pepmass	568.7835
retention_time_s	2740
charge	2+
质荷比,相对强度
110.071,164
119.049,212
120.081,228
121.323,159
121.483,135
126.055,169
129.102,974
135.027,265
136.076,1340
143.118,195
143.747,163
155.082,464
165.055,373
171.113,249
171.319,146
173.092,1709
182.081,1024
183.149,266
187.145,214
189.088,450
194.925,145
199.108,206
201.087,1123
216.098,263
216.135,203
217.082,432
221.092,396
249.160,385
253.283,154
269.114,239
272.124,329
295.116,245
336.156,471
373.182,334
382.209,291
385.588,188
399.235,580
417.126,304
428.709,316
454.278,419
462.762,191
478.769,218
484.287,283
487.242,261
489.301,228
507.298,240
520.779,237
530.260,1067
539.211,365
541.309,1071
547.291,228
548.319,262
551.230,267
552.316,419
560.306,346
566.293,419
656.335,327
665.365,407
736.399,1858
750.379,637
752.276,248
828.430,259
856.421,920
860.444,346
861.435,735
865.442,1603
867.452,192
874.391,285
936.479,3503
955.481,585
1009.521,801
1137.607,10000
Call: AEAEAVREVY
Confidence: 0.99
Mods: none; Elemental formula: C49H77N13O18; Precursor error: +1.3 ppm; Explained intensity: 34%; Backbone bonds with an ion: 7 of 9; Protein's organism: Homo sapiens; Observed mass: 1135.552 Da; Order taken from the database: A1-E2, R7-E8
Interpreted peaks: 136.08 (immonium Y), 173.09 (a2), 182.08 (y1), 201.09 (b2), 272.12 (b3), 428.71 (b8++), 484.29 (int. VREV), 566.29 (y4), 665.37 (y5), 736.40 (y6), 856.42 (b8), 865.44 (y7), 936.48 (y8), 955.48 (b9)

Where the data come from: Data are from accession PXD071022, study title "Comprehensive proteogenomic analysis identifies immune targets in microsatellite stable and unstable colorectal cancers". The material is from Homo sapiens. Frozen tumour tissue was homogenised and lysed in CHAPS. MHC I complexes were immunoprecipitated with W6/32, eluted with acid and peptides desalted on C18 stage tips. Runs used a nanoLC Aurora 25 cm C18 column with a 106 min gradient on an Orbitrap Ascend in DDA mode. Sample conditions: material: primary tumor tissue (colon); clinical group: colorectal signet ring cell carcinoma; extract: HLA class I peptides (W6/32 immunoprecipitation). The peptides were not produced by a protease digestion step. Acquisition instrument: Orbitrap Ascend.